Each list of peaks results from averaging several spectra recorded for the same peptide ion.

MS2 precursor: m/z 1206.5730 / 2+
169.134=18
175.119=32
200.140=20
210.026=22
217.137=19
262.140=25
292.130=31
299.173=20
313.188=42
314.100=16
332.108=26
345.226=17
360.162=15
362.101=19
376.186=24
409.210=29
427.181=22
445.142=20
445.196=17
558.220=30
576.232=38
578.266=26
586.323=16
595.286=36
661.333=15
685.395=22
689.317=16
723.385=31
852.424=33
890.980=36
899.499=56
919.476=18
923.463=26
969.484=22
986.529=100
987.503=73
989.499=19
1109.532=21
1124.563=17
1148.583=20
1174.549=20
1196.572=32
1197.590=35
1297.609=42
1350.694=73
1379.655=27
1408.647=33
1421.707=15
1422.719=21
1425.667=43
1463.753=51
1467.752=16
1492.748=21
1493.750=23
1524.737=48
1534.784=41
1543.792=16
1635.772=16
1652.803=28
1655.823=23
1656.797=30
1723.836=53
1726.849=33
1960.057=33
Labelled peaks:
  1723.836 y15
  1524.737 y13
  1425.667 y12
  313.188 int IAQ
  1297.609 y11
  576.232 b5
  595.286 y4
  1197.590 y10+i
  852.424 y6
  1408.647 y12-17
  1196.572 y10
  723.385 y5
  558.220 b5-18
  409.210 y3
  1652.803 y14
  332.108 int DDT
  578.266 y4-17
  923.463 y7
  262.140 y2
  969.484 y17^2
  1109.532 y9
  299.173 int AQV
  217.137 a2
  362.101 int MDD
  445.196 int DDTI
  1635.772 y14-17
  314.100 int DDT-18
  689.317 b6
  661.333 a6
  360.162 b3
Call: LMDDTIAQVQTSGEAEKWFDK (confidence 0.99)
Explained intensity: 45% | Taxon: Escherichia coli

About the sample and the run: The biological material was derived from Escherichia coli. Fragmentation was carried out by HCD.